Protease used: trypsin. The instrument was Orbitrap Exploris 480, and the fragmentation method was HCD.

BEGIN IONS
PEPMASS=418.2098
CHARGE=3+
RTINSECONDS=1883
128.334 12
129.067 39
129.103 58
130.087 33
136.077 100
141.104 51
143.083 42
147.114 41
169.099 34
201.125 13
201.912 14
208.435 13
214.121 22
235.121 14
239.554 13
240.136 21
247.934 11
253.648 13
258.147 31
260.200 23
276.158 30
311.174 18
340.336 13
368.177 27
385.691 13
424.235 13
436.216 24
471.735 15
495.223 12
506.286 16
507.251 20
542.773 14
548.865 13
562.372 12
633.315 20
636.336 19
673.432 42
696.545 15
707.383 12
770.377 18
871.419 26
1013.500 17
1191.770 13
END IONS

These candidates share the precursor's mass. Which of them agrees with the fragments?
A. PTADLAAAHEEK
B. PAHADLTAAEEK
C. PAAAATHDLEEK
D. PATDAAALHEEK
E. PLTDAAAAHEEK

C.

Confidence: almost certain, 99%
Assigned peaks: 147.114 y1, 276.158 y2, 633.315 y5, 770.377 y6, 385.691 y6^2, 871.419 y7, 436.216 y7^2, 471.735 y8^2, 1013.500 y9, 507.251 y9^2, 542.773 y10^2, 169.099 b2, 240.136 b3, 311.174 b4, 368.177 b8^2, 129.103 y1-H2O, 130.087 y1-NH3, 258.147 y2-H2O, 141.104 a2, 143.083 int AA, 214.121 int AAA, 495.223 int HDLE